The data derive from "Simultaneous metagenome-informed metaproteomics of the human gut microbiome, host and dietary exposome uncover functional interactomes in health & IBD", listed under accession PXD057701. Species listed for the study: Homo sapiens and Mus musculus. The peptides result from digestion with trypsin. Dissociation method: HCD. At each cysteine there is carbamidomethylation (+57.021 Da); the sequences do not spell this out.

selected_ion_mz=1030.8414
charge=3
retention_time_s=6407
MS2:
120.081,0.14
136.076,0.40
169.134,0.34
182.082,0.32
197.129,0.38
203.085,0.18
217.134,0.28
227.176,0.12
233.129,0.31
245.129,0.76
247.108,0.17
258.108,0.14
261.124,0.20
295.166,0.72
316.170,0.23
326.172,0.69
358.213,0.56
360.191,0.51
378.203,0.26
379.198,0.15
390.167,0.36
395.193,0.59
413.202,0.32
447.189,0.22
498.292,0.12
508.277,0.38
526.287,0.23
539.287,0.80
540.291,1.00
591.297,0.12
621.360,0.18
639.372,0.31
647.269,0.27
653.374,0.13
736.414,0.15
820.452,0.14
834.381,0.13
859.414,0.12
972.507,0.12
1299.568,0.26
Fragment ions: 182.082 y1 +Y, 295.166 y2 +L, 820.452 y7, 203.085 b2 +MA, 316.170 b3 +L, 591.297 b5 +FQ, 834.381 b7 +DQ, 1299.568 b11, 258.108 internal EGA, 326.172 internal PVE, 390.167 internal PYE, 413.202 internal PVES, 447.189 internal PYEG, 526.287 internal PVESI, 639.372 internal PVESIL, 647.269 internal PYEGAE, 120.081 imm F, 136.076 imm Y
Proposed peptide: MALFQDQSYTNPYEGAEVLLPVESILY, fairly high, 90%
Modifications: none
Monoisotopic mass: 3089.4944 Da
Explained intensity: 41%
Cleavages seen: 8 of 26
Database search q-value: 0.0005
From protein: Pancreatic secretory granule membrane major glycoprotein GP2 (Gp2, Q9D733)
Residues: 349-375
Species: Mus musculus
Precursor neutral mass: 3089.502 Da